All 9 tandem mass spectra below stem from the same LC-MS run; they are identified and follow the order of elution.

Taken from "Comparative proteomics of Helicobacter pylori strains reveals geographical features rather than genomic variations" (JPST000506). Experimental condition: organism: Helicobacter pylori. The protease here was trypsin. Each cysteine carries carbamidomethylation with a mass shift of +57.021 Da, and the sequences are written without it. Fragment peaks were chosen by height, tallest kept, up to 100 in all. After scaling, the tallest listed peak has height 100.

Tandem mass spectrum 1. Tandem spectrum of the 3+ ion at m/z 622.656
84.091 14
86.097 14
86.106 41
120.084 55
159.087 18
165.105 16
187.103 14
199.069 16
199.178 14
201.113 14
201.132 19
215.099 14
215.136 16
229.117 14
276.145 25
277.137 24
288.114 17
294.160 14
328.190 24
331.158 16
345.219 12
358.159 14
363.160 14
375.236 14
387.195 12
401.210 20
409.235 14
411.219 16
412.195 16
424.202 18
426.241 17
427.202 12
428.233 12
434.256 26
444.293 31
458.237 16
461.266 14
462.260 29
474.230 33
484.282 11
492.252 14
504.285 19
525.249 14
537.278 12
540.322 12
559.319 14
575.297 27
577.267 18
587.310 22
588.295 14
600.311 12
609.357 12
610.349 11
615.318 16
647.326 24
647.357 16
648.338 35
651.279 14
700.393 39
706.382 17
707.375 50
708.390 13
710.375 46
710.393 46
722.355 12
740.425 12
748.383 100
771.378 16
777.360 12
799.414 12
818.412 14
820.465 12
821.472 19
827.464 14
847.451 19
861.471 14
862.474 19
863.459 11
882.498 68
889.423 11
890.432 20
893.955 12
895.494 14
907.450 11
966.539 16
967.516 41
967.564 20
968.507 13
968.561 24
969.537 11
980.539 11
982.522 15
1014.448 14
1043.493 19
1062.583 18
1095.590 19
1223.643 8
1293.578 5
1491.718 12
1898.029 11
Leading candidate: DVLEVSQLSFNSILSSK (prob. 90%)
Calculated monoisotopic mass: 1864.9782 Da
Annotated peaks:
m/z 86.097: immonium L/I
m/z 120.084: immonium F
m/z 187.103: a2
m/z 215.099: b2
m/z 328.190: b3
m/z 434.256: y4
m/z 647.326: y12-NH3²⁺
m/z 771.378: b7
m/z 895.494: y8
m/z 982.522: y9
m/z 1095.590: y10
m/z 1223.643: y11

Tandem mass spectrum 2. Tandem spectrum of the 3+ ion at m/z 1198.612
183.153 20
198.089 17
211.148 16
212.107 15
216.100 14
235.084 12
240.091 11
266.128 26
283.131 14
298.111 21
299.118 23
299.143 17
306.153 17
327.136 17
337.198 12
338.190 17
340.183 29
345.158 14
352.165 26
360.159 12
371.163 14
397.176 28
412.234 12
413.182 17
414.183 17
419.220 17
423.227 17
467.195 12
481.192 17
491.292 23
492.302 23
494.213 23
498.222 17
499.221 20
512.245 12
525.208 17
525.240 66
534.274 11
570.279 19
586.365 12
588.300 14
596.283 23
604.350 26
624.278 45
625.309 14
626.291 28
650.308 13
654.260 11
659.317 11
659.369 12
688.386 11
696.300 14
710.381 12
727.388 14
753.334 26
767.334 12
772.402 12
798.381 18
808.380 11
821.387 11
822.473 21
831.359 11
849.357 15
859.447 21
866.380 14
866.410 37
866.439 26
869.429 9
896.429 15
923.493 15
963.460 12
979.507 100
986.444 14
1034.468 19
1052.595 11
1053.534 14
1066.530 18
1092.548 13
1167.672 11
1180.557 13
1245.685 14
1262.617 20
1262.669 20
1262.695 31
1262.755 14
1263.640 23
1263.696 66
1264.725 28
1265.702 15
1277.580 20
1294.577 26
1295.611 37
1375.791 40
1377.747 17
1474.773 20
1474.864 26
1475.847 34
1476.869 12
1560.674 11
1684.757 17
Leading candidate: VCHQVELISNNPNASQQSIVIPLETFALSASVK (prob. 90%)
Calculated monoisotopic mass: 3592.8559 Da
Annotated peaks:
m/z 491.292: y5
m/z 586.365: y6-H2O
m/z 588.300: internal PLETF
m/z 626.291: internal PNASQQ
m/z 688.386: y13²⁺
m/z 753.334: b6
m/z 822.473: y8
m/z 866.410: b7
m/z 896.429: b16²⁺
m/z 979.507: b8
m/z 1066.530: b9
m/z 1180.557: b10
m/z 1245.685: y12-NH3
m/z 1262.669: b23-H2O²⁺
m/z 1262.695: y12
m/z 1277.580: b11-NH3
m/z 1375.791: y13
m/z 1474.864: y14

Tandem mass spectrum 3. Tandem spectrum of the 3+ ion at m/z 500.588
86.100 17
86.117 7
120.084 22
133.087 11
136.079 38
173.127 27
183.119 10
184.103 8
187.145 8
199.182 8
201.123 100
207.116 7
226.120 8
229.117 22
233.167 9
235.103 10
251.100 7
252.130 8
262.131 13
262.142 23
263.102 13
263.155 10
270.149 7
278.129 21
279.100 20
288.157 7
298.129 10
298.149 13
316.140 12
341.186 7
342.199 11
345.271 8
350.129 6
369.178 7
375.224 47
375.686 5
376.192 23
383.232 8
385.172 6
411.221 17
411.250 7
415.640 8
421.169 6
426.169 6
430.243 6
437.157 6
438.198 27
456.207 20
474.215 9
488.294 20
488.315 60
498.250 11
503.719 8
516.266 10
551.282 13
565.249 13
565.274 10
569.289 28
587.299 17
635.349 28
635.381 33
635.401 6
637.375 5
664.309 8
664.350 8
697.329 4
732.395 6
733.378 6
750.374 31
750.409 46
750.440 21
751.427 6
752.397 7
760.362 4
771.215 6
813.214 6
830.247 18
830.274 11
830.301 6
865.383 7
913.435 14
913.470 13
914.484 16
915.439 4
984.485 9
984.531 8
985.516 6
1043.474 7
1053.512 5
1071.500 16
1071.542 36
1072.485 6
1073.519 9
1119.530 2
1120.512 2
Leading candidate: DLSLSAYDFLIDK (prob. 99%)
Calculated monoisotopic mass: 1498.7555 Da
Annotated peaks:
m/z 201.123: a2
m/z 229.117: b2
m/z 262.142: y2
m/z 263.102: internal DF
m/z 279.100: internal YD
m/z 288.157: a3
m/z 375.224: y3
m/z 411.221: b4-H2O
m/z 426.169: internal YDF
m/z 488.315: y4
m/z 498.250: b5-H2O
m/z 516.266: b5
m/z 569.289: b6-H2O
m/z 587.299: b6
m/z 635.381: y5
m/z 732.395: y6-H2O
m/z 733.378: y6-NH3
m/z 750.374: b7
m/z 750.409: y6
m/z 865.383: b8
m/z 913.470: y7
m/z 984.485: y8
m/z 1053.512: y9-H2O
m/z 1071.542: y9

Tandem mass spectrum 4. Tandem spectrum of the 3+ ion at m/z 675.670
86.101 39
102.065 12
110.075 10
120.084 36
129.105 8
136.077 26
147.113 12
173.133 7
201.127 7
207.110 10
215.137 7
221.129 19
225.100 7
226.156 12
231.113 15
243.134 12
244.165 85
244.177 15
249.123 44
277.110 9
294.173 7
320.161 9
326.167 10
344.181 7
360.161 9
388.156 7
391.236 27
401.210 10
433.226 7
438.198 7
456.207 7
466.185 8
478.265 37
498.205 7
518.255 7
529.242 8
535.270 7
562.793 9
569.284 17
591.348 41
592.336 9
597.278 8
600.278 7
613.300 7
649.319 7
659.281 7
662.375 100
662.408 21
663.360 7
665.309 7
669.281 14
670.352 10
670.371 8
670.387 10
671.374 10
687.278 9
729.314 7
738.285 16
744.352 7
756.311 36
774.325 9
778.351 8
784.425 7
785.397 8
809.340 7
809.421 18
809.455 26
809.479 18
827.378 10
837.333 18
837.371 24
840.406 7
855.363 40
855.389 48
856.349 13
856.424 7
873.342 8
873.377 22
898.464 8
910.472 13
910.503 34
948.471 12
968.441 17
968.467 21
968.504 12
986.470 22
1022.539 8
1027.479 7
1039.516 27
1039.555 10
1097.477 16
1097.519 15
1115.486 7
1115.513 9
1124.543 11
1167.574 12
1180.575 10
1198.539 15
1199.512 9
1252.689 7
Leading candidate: EFLCHSVLETFALSFPK (prob. 99%)
Calculated monoisotopic mass: 2024.0077 Da
Annotated peaks:
m/z 147.113: y1
m/z 215.137: internal LE-CO
m/z 225.100: internal HS
m/z 226.156: y2-H2O
m/z 243.134: internal LE
m/z 244.165: y2
m/z 249.123: a2
m/z 320.161: internal TFA
m/z 326.167: internal LET-H2O
m/z 344.181: internal LET
m/z 391.236: y3
m/z 478.265: y4
m/z 591.348: y5
m/z 662.375: y6
m/z 669.281: b5-H2O
m/z 687.278: b5
m/z 756.311: b6-H2O
m/z 774.325: b6
m/z 809.421: y14-H2O²⁺
m/z 809.455: y7
m/z 855.389: b7-H2O
m/z 873.377: b7
m/z 910.503: y8
m/z 948.471: y16²⁺
m/z 968.467: b8-H2O
m/z 986.470: b8
m/z 1022.539: y9-NH3
m/z 1039.555: y9
m/z 1097.519: b9-H2O
m/z 1115.513: b9
m/z 1198.539: b10-H2O

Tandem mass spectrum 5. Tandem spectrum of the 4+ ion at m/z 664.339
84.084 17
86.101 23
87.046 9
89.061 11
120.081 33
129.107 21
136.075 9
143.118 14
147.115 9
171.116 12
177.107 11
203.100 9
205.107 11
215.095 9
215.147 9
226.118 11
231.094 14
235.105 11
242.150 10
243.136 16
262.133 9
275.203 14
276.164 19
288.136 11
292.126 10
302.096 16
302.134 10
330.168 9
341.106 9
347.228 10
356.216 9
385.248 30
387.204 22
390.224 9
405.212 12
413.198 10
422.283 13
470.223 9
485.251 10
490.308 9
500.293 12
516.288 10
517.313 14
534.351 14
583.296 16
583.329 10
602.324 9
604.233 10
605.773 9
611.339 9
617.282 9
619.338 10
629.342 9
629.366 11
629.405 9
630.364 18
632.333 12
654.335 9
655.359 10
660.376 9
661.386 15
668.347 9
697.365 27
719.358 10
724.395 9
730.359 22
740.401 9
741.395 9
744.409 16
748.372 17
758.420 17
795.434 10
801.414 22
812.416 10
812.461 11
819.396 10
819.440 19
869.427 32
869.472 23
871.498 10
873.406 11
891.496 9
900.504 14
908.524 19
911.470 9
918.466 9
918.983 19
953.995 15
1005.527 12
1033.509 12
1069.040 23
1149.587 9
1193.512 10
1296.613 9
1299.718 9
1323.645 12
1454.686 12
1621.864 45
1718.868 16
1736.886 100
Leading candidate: LGFSITEAVDGEDGLNKLEMLFKK (prob. 99%)
Calculated monoisotopic mass: 2653.3673 Da
Annotated peaks:
m/z 120.081: immonium F
m/z 143.118: a2
m/z 147.115: y1
m/z 275.203: y2
m/z 292.126: internal GFS
m/z 302.096: internal DGE
m/z 302.134: internal TEA
m/z 387.204: b4-H2O
m/z 405.212: b4
m/z 422.283: y3
m/z 500.293: b5-H2O
m/z 619.338: b6
m/z 795.434: y6
m/z 801.414: b8-H2O
m/z 819.440: b8
m/z 891.496: y7-NH3
m/z 908.524: y7
m/z 918.466: y16²⁺
m/z 953.995: y17²⁺
m/z 1005.527: a10
m/z 1033.509: b10
m/z 1069.040: y19²⁺
m/z 1621.864: y14
m/z 1718.868: y15-H2O
m/z 1736.886: y15

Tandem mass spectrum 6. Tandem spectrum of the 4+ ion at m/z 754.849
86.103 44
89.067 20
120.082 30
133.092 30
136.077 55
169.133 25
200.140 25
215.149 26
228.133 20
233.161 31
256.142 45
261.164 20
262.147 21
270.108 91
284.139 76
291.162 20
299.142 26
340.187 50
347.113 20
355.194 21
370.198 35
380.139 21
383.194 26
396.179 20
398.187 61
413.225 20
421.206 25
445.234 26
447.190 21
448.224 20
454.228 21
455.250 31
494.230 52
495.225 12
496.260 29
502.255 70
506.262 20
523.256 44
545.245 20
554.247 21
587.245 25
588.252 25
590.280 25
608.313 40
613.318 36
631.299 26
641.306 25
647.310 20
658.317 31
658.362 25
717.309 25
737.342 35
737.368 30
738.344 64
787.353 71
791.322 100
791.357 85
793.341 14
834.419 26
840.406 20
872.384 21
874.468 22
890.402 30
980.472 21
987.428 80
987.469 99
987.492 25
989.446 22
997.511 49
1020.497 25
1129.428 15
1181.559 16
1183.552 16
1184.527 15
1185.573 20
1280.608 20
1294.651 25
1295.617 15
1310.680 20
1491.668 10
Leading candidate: LFPWNPIEPWYPGDLGM(+15.99)PVCEGPGGSK (prob. 90%)
Calculated monoisotopic mass: 3015.3935 Da
Annotated peaks:
m/z 120.082: immonium F
m/z 136.077: immonium Y
m/z 233.161: a2
m/z 261.164: b2
m/z 270.108: internal PGD
m/z 291.162: y3
m/z 340.187: internal PIE
m/z 383.194: internal PGDL
m/z 445.234: y5
m/z 454.228: internal NPIE
m/z 494.230: y10²⁺
m/z 502.255: y6
m/z 545.245: internal FPWN
m/z 587.245: y12-H2O²⁺
m/z 608.313: internal PWNPI
m/z 631.299: y7
m/z 641.306: b5-NH3
m/z 737.368: b6-H2O
m/z 787.353: y16²⁺
m/z 791.322: y8
m/z 872.384: y9-H2O
m/z 890.402: y9
m/z 980.472: b8-NH3
m/z 987.469: y10
m/z 997.511: b8

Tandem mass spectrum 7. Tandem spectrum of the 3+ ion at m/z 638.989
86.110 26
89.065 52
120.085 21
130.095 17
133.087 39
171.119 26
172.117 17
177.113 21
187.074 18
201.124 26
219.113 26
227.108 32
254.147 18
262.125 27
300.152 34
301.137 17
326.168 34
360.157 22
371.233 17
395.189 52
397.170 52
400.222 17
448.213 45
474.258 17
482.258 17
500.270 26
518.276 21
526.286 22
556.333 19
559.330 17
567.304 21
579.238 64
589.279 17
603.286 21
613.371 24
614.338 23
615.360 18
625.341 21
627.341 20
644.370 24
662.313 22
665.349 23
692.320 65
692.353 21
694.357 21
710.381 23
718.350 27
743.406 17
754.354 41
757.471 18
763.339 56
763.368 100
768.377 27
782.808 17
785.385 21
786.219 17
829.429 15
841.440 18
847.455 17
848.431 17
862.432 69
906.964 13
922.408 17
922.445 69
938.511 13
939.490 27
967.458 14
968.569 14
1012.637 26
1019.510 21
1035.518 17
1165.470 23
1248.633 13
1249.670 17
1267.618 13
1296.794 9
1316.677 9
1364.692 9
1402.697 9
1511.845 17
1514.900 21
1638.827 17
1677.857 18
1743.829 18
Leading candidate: EGLDLPEVSLVAIMDADK (prob. 90%)
Calculated monoisotopic mass: 1913.9656 Da
Annotated peaks:
m/z 187.074: b2
m/z 300.152: b3
m/z 326.168: internal DLP
m/z 360.157: internal IMD
m/z 397.170: b4-H2O
m/z 526.286: internal PEVSL
m/z 579.238: y5
m/z 692.320: y6
m/z 694.357: y13²⁺
m/z 754.354: b7
m/z 763.368: y7
m/z 862.432: y8
m/z 922.445: b9-H2O
m/z 1035.518: b10-H2O

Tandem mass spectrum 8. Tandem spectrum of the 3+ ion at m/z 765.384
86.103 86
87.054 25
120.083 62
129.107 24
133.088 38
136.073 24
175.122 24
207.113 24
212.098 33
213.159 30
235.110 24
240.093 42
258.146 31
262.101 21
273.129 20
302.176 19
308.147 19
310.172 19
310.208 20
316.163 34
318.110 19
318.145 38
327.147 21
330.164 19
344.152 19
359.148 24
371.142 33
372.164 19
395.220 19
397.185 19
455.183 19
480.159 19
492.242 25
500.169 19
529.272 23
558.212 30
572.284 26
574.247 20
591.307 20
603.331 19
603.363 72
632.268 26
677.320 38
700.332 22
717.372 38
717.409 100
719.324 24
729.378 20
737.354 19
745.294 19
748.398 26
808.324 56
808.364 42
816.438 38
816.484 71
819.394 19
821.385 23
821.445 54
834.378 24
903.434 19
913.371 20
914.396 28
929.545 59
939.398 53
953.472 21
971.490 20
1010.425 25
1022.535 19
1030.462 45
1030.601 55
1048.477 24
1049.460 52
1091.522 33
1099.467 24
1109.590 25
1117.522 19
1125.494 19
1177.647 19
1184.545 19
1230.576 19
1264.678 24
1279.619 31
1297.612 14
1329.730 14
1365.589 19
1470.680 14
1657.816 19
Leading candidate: LNSAEDDSVVSFTLVNPFALR (prob. 90%)
Calculated monoisotopic mass: 2293.1590 Da
Annotated peaks:
m/z 87.054: immonium N
m/z 120.083: immonium F
m/z 175.122: y1
m/z 603.363: y5
m/z 717.409: y6
m/z 745.294: b7
m/z 816.484: y7
m/z 929.545: y8
m/z 1030.462: b10
m/z 1030.601: y9
m/z 1117.522: b11

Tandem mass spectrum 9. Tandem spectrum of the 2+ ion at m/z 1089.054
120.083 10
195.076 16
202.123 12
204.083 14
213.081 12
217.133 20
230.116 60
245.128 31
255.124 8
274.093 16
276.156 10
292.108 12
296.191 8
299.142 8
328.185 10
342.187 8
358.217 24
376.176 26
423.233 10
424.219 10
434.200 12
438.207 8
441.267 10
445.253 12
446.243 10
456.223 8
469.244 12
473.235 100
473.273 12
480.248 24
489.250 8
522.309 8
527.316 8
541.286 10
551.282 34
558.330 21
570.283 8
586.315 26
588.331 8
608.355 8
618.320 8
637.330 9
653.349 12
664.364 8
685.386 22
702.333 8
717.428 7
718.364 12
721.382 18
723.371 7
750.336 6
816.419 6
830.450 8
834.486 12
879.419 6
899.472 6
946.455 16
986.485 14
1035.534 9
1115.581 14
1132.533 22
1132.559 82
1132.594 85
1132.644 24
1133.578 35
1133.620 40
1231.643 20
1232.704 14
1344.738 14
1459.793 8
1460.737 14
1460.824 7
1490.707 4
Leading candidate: TQMPFLDLVPSNLGLAGFEK (prob. 99%)
Calculated monoisotopic mass: 2176.1238 Da
Annotated peaks:
m/z 120.083: immonium F
m/z 230.116: b2
m/z 276.156: y2
m/z 328.185: internal DLV
m/z 480.248: y4
m/z 489.250: internal MPFL
m/z 551.282: y5
m/z 664.364: y6
m/z 718.364: b6
m/z 721.382: y7
m/z 834.486: y8
m/z 946.455: b8
m/z 1035.534: y10
m/z 1115.581: y11-NH3
m/z 1132.594: y11
m/z 1344.738: y13
m/z 1459.793: y14